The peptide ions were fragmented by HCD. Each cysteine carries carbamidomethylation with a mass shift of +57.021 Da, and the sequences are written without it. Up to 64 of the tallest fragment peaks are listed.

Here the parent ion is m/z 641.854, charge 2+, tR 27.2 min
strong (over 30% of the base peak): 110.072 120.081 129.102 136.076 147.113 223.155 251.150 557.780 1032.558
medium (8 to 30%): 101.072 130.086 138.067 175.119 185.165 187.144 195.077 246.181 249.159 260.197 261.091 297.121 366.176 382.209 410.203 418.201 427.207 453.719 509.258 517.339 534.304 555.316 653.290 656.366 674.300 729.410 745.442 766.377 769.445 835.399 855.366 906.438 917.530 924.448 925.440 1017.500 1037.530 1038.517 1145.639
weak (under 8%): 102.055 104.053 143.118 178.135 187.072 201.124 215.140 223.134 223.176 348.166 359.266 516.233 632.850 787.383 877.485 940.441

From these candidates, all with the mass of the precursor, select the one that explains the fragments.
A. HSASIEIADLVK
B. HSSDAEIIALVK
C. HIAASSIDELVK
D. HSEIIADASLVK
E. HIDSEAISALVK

E - HIDSEAISALVK. The b and y ions that match come to 6 for A, 7 for B, 8 for C, 8 for D and 14 for E.

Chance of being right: 99%
Peak annotations:
102.06,imm E
110.07,imm H
129.10,y1-H2O
130.09,y1-NH3
147.11,y1
201.12,IS internal
223.16,a2
246.18,y2
251.15,b2
348.17,b3-H2O
359.27,y3
366.18,b3
418.20,b8-H2O++
427.21,b8++
453.72,b9-H2O++
517.34,y5
632.85,parent-H2O++
653.29,b6
766.38,b7
835.40,b8-H2O
906.44,b9-H2O
917.53,y9
924.45,b9
1032.56,y10
1037.53,b10
1145.64,y11